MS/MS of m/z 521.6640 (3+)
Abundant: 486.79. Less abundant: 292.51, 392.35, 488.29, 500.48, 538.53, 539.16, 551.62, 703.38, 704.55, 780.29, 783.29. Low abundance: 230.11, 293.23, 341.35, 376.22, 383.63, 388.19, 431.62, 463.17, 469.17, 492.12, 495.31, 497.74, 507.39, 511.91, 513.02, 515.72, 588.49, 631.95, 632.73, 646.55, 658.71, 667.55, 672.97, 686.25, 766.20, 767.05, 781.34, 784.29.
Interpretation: [TMT6plex]-ASVPPVPGK[TMT6plex]PR (confidence 99%)
Mods: a TMT 6/10/11-plex tag on the N-terminus and a TMT 6/10/11-plex tag on K9; Monoisotopic mass: 1561.9710 Da; Precursor error: -0.5 ppm; Intensity explained: 28%; Backbone bonds with an ion: 5 of 10; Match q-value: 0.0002; Protein: Caskin-1 (Caskin1, Q6P9K8); Position in protein: 758-768; Taxon: Mus musculus; Measured neutral mass: 1561.970 Da; Order taken from the database: P5-V6, P7-R11
Marked peaks: {"b(4)^2": 292.51, "b(2)": 388.19, "y(5)^2": 392.35, "b(3)-18": 469.17, "y(8)^2": 539.16, "y(10)^2": 631.95, "b(6)": 780.29, "b(6) iso1": 781.34, "y(5)": 783.29, "y(5) iso1": 784.29}

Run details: Sample from Mus musculus. The proteins were cleaved with trypsin. Tandem mass spectra were obtained by CID. MS2 resolution: low (0.5 m/z tolerance).